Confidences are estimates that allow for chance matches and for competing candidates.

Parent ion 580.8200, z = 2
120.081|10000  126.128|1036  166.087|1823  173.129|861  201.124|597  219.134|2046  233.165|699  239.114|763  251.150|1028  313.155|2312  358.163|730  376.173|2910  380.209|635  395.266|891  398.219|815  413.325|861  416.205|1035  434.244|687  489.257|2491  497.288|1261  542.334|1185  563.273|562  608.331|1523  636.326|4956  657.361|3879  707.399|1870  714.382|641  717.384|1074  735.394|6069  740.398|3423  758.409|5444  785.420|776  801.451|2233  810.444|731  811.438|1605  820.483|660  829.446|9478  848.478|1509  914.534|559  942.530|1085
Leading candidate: THHLFVIFF (prob. 0.99)
Theoretical neutral mass: 1159.6179 Da | Mass error: +6.5 ppm | Taxon: Homo sapiens | Neutral mass: 1159.625 Da | Order not fixed by the main ion series: T1-H2
Interpreted peaks:
120.081|10000 [immonium F]  126.128|1036 [?]  166.087|1823 [y1]  173.129|861 [?]  201.124|597 [?]  219.134|2046 [?]  233.165|699 [?]  239.114|763 [b2]  251.150|1028 [int(HL)]  313.155|2312 [y2]  358.163|730 [b3-H2O]  376.173|2910 [b3]  380.209|635 [?]  395.266|891 [?]  398.219|815 [int(HLF)]  413.325|861 [?]  416.205|1035 [?]  434.244|687 [?]  489.257|2491 [b4]  497.288|1261 [int(HLFV)]  542.334|1185 [?]  563.273|562 [?]  608.331|1523 [a5]  636.326|4956 [b5]  657.361|3879 [?]  707.399|1870 [a6]  714.382|641 [?]  717.384|1074 [b6-H2O]  735.394|6069 [b6]  740.398|3423 [?]  758.409|5444 [?]  785.420|776 [?]  801.451|2233 [?]  810.444|731 [?]  811.438|1605 [?]  820.483|660 [a7]  829.446|9478 [?]  848.478|1509 [b7]  914.534|559 [?]  942.530|1085 [?]

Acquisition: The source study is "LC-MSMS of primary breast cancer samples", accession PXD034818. Organism of origin: Homo sapiens. Data were acquired on peptides that had not been treated with a protease. Data were collected on Orbitrap Fusion.